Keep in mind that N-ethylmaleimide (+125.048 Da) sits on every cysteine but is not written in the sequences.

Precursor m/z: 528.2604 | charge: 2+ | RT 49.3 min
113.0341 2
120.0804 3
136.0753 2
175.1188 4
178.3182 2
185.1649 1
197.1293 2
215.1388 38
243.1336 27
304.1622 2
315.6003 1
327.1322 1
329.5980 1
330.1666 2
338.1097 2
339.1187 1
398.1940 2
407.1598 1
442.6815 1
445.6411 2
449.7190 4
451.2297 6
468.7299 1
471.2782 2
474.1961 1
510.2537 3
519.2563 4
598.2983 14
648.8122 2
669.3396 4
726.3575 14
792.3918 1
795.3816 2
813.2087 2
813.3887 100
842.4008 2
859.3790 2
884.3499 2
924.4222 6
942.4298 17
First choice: LESGAFFER (0.99)
Modified residues: none
Chemical formula: C48H70N12O15
Error: -2.0 ppm
Backbone bonds with an ion: 8 of 8
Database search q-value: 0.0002
Measured neutral mass: 1054.506 Da
Order not shown by the fragments: none
Fragment matches:
* 813.3887 = y7
* 215.1388 = a2
* 243.1336 = b2
* 942.4298 = y8
* 726.3575 = y6
* 598.2983 = y4
* 924.4222 = y8-H2O
* 451.2297 = y3
* 519.2563 = precursor-H2O++
* 669.3396 = y5
* 175.1188 = y1
* 120.0804 = immonium F
* 304.1622 = y2
* 330.1666 = b3
* 795.3816 = y7-H2O
* 398.1940 = y7-H2O++

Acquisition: Organisms in this study: Yarrowia lipolytica and Rhodotorula toruloides. Conditions of this sample: strain: IFO0880; material: cells; method: label-free data-dependent acquisition, Orbitrap Fusion Lumos. Peptides were produced with trypsin as the protease. Fragment ions were generated by HCD.